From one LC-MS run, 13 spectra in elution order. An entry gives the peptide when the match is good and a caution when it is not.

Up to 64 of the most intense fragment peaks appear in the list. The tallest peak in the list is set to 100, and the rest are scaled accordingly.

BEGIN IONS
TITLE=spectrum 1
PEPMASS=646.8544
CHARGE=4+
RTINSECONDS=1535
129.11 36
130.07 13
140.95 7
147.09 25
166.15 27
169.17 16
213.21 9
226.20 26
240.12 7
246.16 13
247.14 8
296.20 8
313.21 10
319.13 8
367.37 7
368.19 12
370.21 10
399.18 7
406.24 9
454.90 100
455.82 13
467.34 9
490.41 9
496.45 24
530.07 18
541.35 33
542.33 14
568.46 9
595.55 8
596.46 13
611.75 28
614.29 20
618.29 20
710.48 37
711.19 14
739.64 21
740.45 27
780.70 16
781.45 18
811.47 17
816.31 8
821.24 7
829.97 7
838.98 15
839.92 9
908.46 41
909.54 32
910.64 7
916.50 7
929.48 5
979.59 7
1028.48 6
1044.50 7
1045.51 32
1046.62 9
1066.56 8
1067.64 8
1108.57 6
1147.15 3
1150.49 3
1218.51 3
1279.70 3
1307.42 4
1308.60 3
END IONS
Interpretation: SGPKPFTS(+79.97)PKPTNVSAPAAKPVVVK, probability 80%; or SGPKPFT(+79.97)SPKPTNVSAPAAKPVVVK, probability 15%
The peaks do not settle the modification site.
Precursor neutral mass: 2583.388 Da
Interpreted peaks under the best match:
- 454.90: y9^2
- 908.46: y9
- 710.48: b13^2
- 129.11: y1-18
- 541.35: y5
- 740.45: y7
- 147.09: y1
- 739.64: y15^2
- 614.29: b6
- 811.47: y8
- 780.70: b23^3 or b24-98^3
- 838.98: b16^2
- 542.33: y5+i
- 246.16: y2
- 370.21: b4
- 568.46: y17^3
- 467.34: b5
- 490.41: b9^2 or y10^2
- 406.24: y8^2
- 1066.56: y11
- 829.97: b16-18^2
- 979.59: y10
- 1108.57: y21^2
- 1279.70: y13

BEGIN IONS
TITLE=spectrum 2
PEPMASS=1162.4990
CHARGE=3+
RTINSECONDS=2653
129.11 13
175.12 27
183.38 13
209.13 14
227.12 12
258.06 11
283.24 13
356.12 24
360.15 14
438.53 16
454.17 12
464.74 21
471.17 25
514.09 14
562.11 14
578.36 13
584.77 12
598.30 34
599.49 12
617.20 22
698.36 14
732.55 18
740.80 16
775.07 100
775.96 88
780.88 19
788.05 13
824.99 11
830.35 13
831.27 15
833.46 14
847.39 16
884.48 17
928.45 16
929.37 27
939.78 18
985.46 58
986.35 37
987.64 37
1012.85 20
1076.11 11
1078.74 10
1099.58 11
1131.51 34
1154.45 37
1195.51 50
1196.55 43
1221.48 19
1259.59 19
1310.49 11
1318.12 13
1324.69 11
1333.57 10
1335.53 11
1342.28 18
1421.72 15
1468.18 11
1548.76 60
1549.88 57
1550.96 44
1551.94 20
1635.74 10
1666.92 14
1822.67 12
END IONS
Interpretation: AGEEKTDSGVETQNSDGNPEEDPLGPNTYYDR via the M+1 peak, probability 30%; or AGEEKTDSGVETQ(+0.98)NSDGNPEEDPLGPNTYYDR, probability 25%; or AGEEKTDSGVETQNSDGN(+0.98)PEEDPLGPNTYYDR, probability 10%; or AGEEKTDSGVETQN(+0.98)SDGNPEEDPLGPNTYYDR, probability 10%
Precursor neutral mass: 3484.475 Da (M+1 peak)
Interpreted peaks under the best match:
- 985.46: y8
- 1195.51: y10
- 1196.55: y10+i
- 986.35: y8+i
- 175.12: y1
- 464.74: y7^2
- 928.45: y7
- 847.39: a9
- 438.53: b9^2
- 1421.72: y12-18
- 831.27: y6
- 833.46: y14^2
- 129.11: b2
- 227.12: y3^2
- 824.99: b16^2
- 1310.49: y11
- 258.06: b3

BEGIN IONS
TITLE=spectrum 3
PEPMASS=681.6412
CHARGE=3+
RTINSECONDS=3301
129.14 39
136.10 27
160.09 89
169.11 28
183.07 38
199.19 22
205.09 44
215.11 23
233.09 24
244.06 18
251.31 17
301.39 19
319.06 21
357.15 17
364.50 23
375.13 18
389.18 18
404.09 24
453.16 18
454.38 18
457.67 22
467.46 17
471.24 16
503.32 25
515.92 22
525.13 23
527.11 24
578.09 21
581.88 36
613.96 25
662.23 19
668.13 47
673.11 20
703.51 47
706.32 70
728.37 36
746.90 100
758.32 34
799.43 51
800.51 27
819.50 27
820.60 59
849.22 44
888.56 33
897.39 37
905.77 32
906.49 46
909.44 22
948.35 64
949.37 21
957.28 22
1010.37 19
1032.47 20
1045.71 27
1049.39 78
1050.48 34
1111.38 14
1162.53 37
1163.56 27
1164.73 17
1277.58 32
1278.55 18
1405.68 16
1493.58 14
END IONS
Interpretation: SQSDSAVSDDGSQATTSRNK via the M+2 peak, probability 85%
Monoisotopic mass: 2039.8992 Da; Bonds covered: 3 of 19; Precursor neutral mass: 2041.902 Da (M+2 peak)
Interpreted peaks:
- 1049.39: b11 or y10
- 706.32: y6
- 948.35: b19^2
- 668.13: b14^2
- 129.14: y1-18
- 525.13: b11^2 or y10^2
- 1032.47: y10-17 or b11-17
- 389.18: y11^3 or y7^2
- 244.06: y2-17
- 453.16: y8^2

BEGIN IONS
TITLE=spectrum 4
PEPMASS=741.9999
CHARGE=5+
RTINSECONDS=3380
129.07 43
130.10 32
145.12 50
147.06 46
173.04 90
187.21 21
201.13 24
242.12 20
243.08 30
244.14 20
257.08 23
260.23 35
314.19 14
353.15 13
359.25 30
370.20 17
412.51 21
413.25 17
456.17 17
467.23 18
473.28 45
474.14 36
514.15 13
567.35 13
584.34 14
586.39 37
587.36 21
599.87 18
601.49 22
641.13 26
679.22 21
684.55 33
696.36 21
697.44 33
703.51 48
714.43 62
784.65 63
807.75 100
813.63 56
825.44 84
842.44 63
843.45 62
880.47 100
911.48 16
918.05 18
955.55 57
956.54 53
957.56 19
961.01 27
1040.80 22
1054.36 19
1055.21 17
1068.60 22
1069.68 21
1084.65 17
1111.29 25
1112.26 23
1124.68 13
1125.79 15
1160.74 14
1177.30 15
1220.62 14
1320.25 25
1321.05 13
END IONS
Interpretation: TAVSNKPAQGIGKKPATVGN(+0.98)GEDESAELIQQINVLK, probability 80%; or TAVSNKPAQGIGKKPATVGNGEDESAELIQ(+0.98)QINVLK, probability 5%; or TAVSN(+0.98)KPAQGIGKKPATVGNGEDESAELIQQINVLK, probability 5%
The peaks do not settle the modification site.
Precursor neutral mass: 3704.963 Da
Interpreted peaks under the best match:
- 173.04: b2
- 825.44: b17^2 or y7-17
- 784.65: b24^3
- 842.44: y7
- 714.43: y6
- 955.55: y8
- 813.63: b25^3
- 145.12: a2
- 147.06: y1
- 473.28: y4
- 129.07: y1-18
- 586.39: y5
- 260.23: y2
- 243.08: y2-17
- 359.25: y3
- 961.01: b20^2
- 641.13: b20^3
- 1320.25: y25^2
- 1068.60: y9
- 242.12: y2-18
- 1054.36: b22^2
- 918.05: b28^3 or y26^3
- 456.17: b5-17 or y4-17
- 584.34: b6-17
- 1124.68: b12

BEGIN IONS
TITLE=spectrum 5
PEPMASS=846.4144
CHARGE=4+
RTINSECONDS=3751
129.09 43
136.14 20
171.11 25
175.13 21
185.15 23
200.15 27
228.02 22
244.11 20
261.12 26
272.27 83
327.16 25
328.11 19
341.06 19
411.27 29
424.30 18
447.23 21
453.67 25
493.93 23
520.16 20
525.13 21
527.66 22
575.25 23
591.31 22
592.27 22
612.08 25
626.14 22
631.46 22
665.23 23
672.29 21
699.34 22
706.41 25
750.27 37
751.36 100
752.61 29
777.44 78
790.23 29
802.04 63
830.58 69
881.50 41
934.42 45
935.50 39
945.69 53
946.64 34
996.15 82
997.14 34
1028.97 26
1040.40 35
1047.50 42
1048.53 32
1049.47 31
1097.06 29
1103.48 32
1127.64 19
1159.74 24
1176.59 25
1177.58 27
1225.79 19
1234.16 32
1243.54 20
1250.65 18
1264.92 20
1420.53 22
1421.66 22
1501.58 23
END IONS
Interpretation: AQQVWHAIIESQTETGTPYMLYKDACNRK via the M+1 peak, probability 99%
Monoisotopic mass: 3380.6282 Da; Bonds covered: 13 of 28; Precursor neutral mass: 3381.628 Da (M+1 peak)
Interpreted peaks:
- 751.36: y12^2
- 996.15: y17^2
- 830.58: y14^2
- 802.04: y13^2
- 945.69: y16^2
- 934.42: b8
- 129.09: y1-18
- 1047.50: b9
- 750.27: b6
- 1103.48: y19^2
- 1048.53: b9+i
- 411.27: b7^2
- 706.41: y6
- 1176.59: b10
- 1501.58: y12
- 591.31: y5
- 520.16: y4
- 136.14: Y immonium
- 1127.64: b20-18^2

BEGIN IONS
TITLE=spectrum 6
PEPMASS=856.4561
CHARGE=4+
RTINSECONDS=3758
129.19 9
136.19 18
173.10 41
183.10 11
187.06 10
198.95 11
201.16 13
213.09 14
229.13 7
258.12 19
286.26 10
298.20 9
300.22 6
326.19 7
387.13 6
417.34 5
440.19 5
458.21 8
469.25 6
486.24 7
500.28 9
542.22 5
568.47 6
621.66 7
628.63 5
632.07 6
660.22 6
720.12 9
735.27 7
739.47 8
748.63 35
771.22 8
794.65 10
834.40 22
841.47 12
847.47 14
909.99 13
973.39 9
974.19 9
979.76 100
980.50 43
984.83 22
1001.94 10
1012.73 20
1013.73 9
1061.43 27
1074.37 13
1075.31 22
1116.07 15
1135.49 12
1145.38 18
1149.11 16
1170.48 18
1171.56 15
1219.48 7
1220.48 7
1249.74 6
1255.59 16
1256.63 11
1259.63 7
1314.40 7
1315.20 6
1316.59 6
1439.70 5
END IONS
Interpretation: SLGEVPIVETELKKESGELKPEDDVTVGPAQK via the M+1 peak, probability 90%
Monoisotopic mass: 3420.7876 Da; Bonds covered: 9 of 31; Precursor neutral mass: 3421.795 Da (M+1 peak)
Interpreted peaks:
- 979.76: y27^3
- 173.10: a2
- 748.63: y14^2
- 1075.31: b20-18^2
- 1012.73: y28^3
- 258.12: b3
- 1255.59: y12
- 201.16: b2
- 183.10: b2-18
- 1256.63: y12+i
- 500.28: y5
- 486.24: b5
- 1314.40: y24^2
- 300.22: y6^2
- 387.13: b4

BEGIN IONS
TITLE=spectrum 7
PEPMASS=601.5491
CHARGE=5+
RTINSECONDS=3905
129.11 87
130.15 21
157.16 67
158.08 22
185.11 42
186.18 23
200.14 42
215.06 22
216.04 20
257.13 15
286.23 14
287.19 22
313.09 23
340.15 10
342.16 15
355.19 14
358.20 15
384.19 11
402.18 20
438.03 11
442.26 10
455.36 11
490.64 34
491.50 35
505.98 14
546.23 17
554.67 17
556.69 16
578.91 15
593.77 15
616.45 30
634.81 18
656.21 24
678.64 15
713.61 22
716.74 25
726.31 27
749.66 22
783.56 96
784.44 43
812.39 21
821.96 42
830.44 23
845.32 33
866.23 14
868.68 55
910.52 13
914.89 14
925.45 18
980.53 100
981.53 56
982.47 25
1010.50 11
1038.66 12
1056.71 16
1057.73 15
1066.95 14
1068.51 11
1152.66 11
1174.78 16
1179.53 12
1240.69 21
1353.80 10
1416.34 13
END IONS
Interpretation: LATNAAITVLRVDQIIMAKPAGGPKAPTGK via the M+1 peak, probability 95%
Monoisotopic mass: 3001.7110 Da; Bonds covered: 10 of 29; Precursor neutral mass: 3002.709 Da (M+1 peak)
Interpreted peaks:
- 980.53: y11
- 783.56: y23^3
- 129.11: y1-18
- 157.16: a2
- 981.53: y11+i
- 868.68: y26^3
- 185.11: b2
- 490.64: y11^2
- 845.32: y25^3
- 287.19: y3-18
- 812.39: y9
- 402.18: y4
- 1174.78: y23^2
- 286.23: b3
- 1179.53: y13
- 384.19: y4-18
- 442.26: y10^2

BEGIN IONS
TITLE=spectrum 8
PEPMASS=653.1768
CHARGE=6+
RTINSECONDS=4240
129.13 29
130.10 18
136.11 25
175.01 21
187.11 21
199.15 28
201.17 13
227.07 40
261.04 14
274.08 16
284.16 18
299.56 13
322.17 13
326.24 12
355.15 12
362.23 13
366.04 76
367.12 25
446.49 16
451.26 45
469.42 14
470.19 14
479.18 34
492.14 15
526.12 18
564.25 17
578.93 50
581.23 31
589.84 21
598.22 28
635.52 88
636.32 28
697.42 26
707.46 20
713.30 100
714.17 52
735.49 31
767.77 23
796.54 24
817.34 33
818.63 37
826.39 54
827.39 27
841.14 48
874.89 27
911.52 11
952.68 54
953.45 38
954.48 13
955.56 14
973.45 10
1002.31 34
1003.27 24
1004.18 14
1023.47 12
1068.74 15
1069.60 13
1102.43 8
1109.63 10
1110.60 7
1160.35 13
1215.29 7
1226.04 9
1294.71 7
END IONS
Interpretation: QIRSLVQENPEVAMDSIVHMTQHISPTQRAEIVR via the M+1 peak, probability 99%
Monoisotopic mass: 3912.0098 Da; Bonds covered: 14 of 33; Precursor neutral mass: 3913.017 Da (M+1 peak)
Interpreted peaks:
- 635.52: y11^2
- 952.68: y16^2
- 578.93: y10^2
- 841.14: y22^3
- 818.63: y14^2
- 1002.31: y17^2
- 817.34: y21^3
- 735.49: y19^3
- 598.22: b5
- 697.42: b6
- 175.01: y1
- 274.08: y2
- 1068.74: b9
- 955.56: y8-17
- 1102.43: y19^2
- 1294.71: b11

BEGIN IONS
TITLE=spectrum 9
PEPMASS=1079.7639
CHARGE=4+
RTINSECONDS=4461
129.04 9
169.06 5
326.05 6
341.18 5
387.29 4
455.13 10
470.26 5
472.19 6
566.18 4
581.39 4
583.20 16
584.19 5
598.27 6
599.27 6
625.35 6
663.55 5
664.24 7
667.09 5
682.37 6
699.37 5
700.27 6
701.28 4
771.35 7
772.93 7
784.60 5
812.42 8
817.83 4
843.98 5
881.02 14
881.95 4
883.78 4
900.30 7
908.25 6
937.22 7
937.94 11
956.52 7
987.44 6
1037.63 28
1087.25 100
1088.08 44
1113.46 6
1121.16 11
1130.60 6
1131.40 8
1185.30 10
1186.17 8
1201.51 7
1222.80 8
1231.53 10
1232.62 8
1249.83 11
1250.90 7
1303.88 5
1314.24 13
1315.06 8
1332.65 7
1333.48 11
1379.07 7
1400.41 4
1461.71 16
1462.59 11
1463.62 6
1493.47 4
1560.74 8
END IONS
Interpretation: GGSGPRNWGSIKEAFSEIEAVPVEEQVETTETEATEEHGK via the M+1 peak, probability 99%
Monoisotopic mass: 4314.0200 Da; Bonds covered: 21 of 39; Precursor neutral mass: 4315.026 Da (M+1 peak)
Interpreted peaks:
- 1087.25: b21^2
- 1037.63: b20^2
- 1461.71: y13
- 881.02: b17^2
- 1314.24: b25^2
- 937.94: b18^2
- 1249.83: b24^2
- 1462.59: y13+i
- 1231.53: y11
- 1185.30: b23^2
- 129.04: y1-18
- 1560.74: y14
- 812.42: b8
- 1232.62: y11+i
- 900.30: y8
- 956.52: b10
- 1332.65: y12
- 771.35: y7
- 772.93: b15^2
- 1130.60: y10
- 1113.46: y10-17
- 682.37: y6-18
- 700.27: y6
- 699.37: b14^2
- 470.26: y4
- 341.18: y3
- 581.39: y5-18

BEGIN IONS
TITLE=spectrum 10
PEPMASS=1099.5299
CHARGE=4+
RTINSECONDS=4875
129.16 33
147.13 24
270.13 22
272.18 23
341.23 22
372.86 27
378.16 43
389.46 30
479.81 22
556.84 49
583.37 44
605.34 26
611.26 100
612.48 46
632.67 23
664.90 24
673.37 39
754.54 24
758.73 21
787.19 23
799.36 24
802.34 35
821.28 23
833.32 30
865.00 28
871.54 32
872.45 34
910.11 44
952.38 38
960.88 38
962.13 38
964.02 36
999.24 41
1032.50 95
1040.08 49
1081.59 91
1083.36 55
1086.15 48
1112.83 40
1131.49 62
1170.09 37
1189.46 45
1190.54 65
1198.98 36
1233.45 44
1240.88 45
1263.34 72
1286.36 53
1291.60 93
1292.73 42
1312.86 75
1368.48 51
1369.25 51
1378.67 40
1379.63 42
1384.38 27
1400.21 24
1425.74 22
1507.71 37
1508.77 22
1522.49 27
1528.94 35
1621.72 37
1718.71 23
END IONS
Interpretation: LRNQVPYQLESESDIFSQVPES(+79.97)PIGREEEPHLYMVAK, probability 60%; or LRNQVPYQLESESDIFSQVPESPIGREEEPHLY(+79.97)MVAK, probability 5%
The peaks do not settle the modification site.
Precursor neutral mass: 4394.090 Da
Interpreted peaks under the best match:
- 611.26: y5 or b5
- 1081.59: y18^2
- 1131.49: y19^2
- 1368.48: y23^2
- 556.84: b9^2
- 673.37: y11^2
- 871.54: b7
- 1384.38: b36-98^3
- 754.54: y19^3
- 664.90: b11^2
- 147.13: y1
- 821.28: b14-18^2
- 1718.71: b30-98^2
- 270.13: b2
- 479.81: y8^2

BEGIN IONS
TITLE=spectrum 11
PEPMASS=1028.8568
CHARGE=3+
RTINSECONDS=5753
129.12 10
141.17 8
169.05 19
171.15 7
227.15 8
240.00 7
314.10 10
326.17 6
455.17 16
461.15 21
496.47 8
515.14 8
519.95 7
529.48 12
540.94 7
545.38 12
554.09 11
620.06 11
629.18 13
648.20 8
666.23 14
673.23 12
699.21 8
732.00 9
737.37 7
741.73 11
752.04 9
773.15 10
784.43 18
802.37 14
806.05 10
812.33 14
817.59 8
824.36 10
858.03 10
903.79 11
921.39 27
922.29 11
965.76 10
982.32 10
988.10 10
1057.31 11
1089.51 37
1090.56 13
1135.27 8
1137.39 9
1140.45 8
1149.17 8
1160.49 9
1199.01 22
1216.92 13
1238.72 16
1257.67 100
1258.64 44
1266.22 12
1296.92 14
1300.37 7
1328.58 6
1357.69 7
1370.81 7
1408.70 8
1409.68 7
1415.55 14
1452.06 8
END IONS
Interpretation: AVPDIEIDEDTPIM(+15.99)ISAPAPAPSAPEPAPR via the M+1 peak, probability 90%
Monoisotopic mass: 3082.5169 Da; Bonds covered: 11 of 29; Precursor neutral mass: 3083.549 Da (M+1 peak)
Interpreted peaks:
- 1257.67: y13
- 1258.64: y13+i
- 1089.51: y11
- 921.39: y9
- 461.15: y9^2
- 1415.55: y15
- 666.23: y6
- 1090.56: y11+i
- 629.18: y13^2
- 545.38: y11^2
- 922.29: y9+i
- 824.36: y8
- 982.32: b9
- 1160.49: y12
- 648.20: y6-18 or b12^2
- 699.21: y15-18^2
- 737.37: y7
- 171.15: b2
- 240.00: a3
- 326.17: y3-17
- 1328.58: y14

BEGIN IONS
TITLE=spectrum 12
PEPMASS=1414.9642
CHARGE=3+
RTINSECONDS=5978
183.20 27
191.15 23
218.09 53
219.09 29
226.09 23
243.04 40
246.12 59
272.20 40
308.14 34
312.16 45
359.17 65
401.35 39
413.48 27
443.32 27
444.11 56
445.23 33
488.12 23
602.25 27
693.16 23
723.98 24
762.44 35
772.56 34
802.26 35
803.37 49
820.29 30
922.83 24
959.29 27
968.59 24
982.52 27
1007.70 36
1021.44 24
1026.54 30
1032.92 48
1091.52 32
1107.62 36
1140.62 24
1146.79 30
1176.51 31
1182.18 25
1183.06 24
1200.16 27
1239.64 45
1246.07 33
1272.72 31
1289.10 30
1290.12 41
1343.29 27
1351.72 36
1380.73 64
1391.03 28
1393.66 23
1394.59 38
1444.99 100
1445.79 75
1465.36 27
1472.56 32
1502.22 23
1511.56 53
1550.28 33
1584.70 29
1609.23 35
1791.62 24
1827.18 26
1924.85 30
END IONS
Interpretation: NMIENSMFEEEPDVVDLAKEPTMNPLESEETEYEPR via the M+1 peak, probability 90%
Monoisotopic mass: 4240.8650 Da; Bonds covered: 13 of 35; Precursor neutral mass: 4241.871 Da (M+1 peak)
Interpreted peaks:
- 1444.99: y25^2
- 359.17: b3
- 246.12: b2
- 218.09: a2
- 803.37: b7-17
- 1032.92: b18^2
- 1239.64: y21^2
- 272.20: y2
- 401.35: y3
- 802.26: b7-18
- 1289.10: y22^2
- 820.29: b7
- 602.25: b5
- 1182.18: y20^2
- 693.16: y5
- 488.12: b4

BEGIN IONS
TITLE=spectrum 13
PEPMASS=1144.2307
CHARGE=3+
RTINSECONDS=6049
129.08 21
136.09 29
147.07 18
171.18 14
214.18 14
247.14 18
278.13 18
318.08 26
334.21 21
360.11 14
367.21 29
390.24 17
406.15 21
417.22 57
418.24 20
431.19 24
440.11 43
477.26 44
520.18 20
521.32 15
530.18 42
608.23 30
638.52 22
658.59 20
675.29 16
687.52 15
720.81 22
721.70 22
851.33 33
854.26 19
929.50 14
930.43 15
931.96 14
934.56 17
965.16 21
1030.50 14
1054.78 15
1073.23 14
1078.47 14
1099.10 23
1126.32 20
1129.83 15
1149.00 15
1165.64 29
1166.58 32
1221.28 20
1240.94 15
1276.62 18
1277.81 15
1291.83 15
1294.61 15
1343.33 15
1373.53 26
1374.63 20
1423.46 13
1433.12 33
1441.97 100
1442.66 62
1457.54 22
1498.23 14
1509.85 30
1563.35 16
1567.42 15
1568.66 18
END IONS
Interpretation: VAYTIPITKPTSGFTVEDSEQSLDELMAQMK via the M+1 peak, probability 85%
Monoisotopic mass: 3428.6731 Da; Bonds covered: 13 of 30; Precursor neutral mass: 3429.670 Da (M+1 peak)
Interpreted peaks:
- 1441.97: y26^2
- 417.22: b4-18
- 477.26: y4
- 530.18: b5-18
- 1509.85: y13
- 608.23: y5
- 136.09: Y immonium
- 1165.64: y10
- 334.21: b3
- 406.15: y3
- 129.08: y1-18
- 418.24: b4-18+i
- 278.13: y2
- 1276.62: y11-17
- 147.07: y1
- 1277.81: y11-17+i
- 1498.23: y27^2
- 929.50: y25^3
- 1078.47: y9
- 171.18: b2

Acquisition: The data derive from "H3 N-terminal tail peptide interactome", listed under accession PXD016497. The sample material stems from Xenopus laevis. Sample conditions: material: egg extract; extract: biotinylated H3.3 N-terminal tail peptide pull-down, streptavidin beads. Proteolysis: trypsin. Instrument: Orbitrap Fusion; fragmentation: HCD. Low-resolution MS/MS; allow 0.5 m/z on fragment masses.